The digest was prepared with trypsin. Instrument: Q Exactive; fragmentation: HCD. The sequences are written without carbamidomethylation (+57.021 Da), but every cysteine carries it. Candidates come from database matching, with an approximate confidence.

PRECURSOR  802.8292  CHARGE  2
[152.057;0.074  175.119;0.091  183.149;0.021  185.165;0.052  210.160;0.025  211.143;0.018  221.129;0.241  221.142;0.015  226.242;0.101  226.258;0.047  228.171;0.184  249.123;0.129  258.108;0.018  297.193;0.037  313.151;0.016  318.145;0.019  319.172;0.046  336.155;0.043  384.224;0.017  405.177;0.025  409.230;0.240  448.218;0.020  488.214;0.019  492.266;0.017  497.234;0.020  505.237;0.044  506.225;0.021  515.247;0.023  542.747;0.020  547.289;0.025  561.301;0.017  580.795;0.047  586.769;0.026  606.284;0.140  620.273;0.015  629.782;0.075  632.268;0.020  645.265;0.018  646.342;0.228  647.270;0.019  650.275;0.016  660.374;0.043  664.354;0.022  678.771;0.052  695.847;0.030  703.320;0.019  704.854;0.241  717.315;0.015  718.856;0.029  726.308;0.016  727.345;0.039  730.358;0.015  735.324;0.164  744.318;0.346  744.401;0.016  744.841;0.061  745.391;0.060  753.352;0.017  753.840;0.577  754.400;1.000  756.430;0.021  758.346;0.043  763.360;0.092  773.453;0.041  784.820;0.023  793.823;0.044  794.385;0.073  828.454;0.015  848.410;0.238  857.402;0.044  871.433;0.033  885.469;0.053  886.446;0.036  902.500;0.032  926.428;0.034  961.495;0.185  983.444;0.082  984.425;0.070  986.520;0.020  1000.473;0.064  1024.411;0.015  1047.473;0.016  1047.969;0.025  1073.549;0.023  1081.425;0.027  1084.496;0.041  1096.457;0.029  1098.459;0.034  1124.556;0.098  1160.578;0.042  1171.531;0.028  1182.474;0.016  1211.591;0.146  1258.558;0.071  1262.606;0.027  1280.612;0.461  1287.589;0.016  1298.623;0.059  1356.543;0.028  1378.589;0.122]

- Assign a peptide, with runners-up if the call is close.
  TFSSTGS(+79.97)LPGT(+79.97)PHR
Estimated probability: 99%

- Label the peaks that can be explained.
  y(1) (175.119), a(2) (221.129), b(2) (249.123), b(3)-18 (318.145), b(3) (336.155), b(4)-18 (405.177), y(3) (409.230), y(4)-98 (492.266), b(5)-18 (506.225), y(10)-98^2+ (542.747), y(12)-98^2+ (629.782), y(6)-98 (646.342), y(5) (647.270), b(7)-98 (650.275), y(12)^2+ (678.771), y(13)-98^2+ (703.320), y(6)-18 (726.308), y(6) (744.318), p-98^2+ (753.840), b(8)-98 (763.360), p-18^2+ (793.823), y(7) (857.402), y(8)-98 (926.428), y(9)-98 (983.444), y(8) (1024.411), y(9) (1081.425), y(10)-98 (1084.496), b(11)-98 (1098.459), y(11)-98 (1171.531), y(10) (1182.474), y(12)-98 (1258.558), y(12) (1356.543)